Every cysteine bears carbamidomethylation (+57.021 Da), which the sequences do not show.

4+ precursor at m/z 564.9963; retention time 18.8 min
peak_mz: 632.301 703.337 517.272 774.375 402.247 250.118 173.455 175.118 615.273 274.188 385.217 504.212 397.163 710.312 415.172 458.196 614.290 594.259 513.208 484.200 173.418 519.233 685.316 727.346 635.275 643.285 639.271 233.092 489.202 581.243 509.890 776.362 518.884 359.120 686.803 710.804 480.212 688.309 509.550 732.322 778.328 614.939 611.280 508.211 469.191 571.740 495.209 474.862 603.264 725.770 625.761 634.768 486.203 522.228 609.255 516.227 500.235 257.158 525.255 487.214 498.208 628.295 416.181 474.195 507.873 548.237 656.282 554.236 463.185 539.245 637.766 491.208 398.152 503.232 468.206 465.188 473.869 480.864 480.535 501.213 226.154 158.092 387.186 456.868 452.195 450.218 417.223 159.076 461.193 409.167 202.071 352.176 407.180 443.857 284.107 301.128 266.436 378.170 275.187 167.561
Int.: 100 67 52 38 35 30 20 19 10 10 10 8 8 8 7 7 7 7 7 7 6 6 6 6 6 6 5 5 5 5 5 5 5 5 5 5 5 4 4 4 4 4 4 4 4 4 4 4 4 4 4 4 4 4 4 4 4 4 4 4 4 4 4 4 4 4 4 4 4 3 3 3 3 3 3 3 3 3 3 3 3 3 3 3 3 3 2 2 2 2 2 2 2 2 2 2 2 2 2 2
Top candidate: NYHTLM[Oxidation]NPKDSQAADDQVR with a calcium ion in place of two protons (+37.947 Da) (unlocalised)
Confidence in the match: probable
Organism: Fusobacterium nucleatum; Measured neutral mass: 2255.956 Da
Matched peaks:
  158.09 y1-NH3
  175.12 y1
  226.15 int. PK
  250.12 a2
  257.16 y2-NH3
  274.19 y2
  301.13 int. YH
  352.18 y6 2+
  359.12 int. DDQ
  385.22 y3-NH3
  397.16 b3-H2O
  398.15 b3-NH3
  402.25 y3
  415.17 b3
  495.21 b12 3+
  498.21 b4-H2O
  516.23 b4
  517.27 y4
  518.88 b13 3+
  614.29 y5-H2O
  614.94 y16 3+
  615.27 y5-NH3
  625.76 b10-H2O 2+
  632.30 y5
  703.34 y6
  732.32 y13-H2O 2+
  774.38 y7

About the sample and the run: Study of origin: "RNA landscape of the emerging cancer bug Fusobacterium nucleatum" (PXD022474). The sample material stems from Fusobacterium nucleatum subsp. nucleatum ATCC 23726. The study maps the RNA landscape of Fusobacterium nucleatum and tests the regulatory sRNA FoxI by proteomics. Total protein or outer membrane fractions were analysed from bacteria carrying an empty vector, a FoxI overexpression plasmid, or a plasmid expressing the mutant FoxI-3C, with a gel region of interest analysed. Sample conditions: strain: ATCC 23726. Peptides were generated by digestion with trypsin. MS/MS on Orbitrap Fusion, fragmentation by HCD.